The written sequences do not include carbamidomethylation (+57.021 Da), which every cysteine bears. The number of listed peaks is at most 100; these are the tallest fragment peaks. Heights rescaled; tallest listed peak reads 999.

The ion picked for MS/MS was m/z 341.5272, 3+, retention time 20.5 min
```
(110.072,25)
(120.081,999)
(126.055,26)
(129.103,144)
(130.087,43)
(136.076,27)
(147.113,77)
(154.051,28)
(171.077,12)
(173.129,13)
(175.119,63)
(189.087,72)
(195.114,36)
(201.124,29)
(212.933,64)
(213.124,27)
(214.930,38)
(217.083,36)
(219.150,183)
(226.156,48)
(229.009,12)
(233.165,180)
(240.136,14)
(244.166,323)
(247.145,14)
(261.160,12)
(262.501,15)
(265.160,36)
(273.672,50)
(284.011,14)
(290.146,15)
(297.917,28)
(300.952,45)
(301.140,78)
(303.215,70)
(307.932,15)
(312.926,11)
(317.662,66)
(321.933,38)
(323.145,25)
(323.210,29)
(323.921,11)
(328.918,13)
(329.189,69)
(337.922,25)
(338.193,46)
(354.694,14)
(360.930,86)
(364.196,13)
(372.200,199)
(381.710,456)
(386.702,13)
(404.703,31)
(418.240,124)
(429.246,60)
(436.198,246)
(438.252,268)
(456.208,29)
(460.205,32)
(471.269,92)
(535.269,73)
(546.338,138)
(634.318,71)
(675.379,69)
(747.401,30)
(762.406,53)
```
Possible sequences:
1. FLSEKDRK | confident, 99%
Formula: C45H75N13O14
Share of listed intensity explained: 58%
Bonds covered: 7 of 7
Species: Homo sapiens
Order not fixed by the main ion series: none
Assignments: y1 147.113 | y2 303.215 | y3 418.240 | y4 546.338 | y4 2+ 273.672 | y5 675.379 | y5 2+ 338.193 | y6 762.406 | y6 2+ 381.710 | y7 2+ 438.252 | b2 261.160 | y1-H2O 129.103 | y1-NH3 130.087 | y4-NH3 2+ 265.160 | y5-H2O 2+ 329.189 | y7-H2O 2+ 429.246 | a2 233.165 | internal LS-CO 173.129 | internal SE-CO 189.087 | internal LS 201.124 | internal SE 217.083 | internal SEKD 460.205 | F immonium 120.081

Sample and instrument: organism=Homo sapiens. Cleavage enzyme: trypsin. Fragmentation method: HCD.